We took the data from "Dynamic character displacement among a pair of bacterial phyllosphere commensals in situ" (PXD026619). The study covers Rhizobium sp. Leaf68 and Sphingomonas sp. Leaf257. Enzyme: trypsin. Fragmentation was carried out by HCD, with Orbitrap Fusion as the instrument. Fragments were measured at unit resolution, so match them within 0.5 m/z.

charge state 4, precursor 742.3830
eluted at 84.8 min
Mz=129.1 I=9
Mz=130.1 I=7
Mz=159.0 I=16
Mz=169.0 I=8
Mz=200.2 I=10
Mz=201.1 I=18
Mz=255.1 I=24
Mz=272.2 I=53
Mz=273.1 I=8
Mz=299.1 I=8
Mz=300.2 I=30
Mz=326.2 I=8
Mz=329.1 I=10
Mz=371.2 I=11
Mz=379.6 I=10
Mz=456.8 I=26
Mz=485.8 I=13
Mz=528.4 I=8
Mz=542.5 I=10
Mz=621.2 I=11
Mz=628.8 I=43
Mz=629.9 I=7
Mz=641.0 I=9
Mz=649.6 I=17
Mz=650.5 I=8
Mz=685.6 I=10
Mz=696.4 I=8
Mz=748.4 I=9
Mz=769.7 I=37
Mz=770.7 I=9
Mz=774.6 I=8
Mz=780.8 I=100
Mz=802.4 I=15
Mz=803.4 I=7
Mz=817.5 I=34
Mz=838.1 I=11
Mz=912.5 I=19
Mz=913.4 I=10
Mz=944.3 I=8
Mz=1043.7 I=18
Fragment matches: 621.2 [y5+], 379.6 [y6++ +H], 912.5 [y8+ +PG], 456.8 [y8++], 628.8 [y11++ +PSC[+57.0215]], 685.6 [y12++ +L], 769.7 [y14++ +PA], 838.1 [y15++ +H], 944.3 [y17++ +VL], 1043.7 [y19++ +AQ], 696.4 [y19+++], 748.4 [y21+++ +GV], 780.8 [y22+++ +P], 300.2 [b2+ +WL], 371.2 [b3+ +A], 774.6 [y22-H2O+++], 272.2 [a2+], 159.0 [imm(W)], 913.4 [y8+ M+1]
Interpretation: WLAEQPGVAQVLHPALPSC[+57.0215]PGHEVFAR - 0.99
Modified residues: carbamidomethylation on C19
Intensity explained: 64%
Bond coverage: 13 of 26
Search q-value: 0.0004
Precursor neutral mass: 2965.503 Da
Order not fixed by the main ion series: W1-L2, E4-Q5, G7-V8, A9-Q10, V11-L12, P14-A15, P17-C19, P20-G21, E23-R27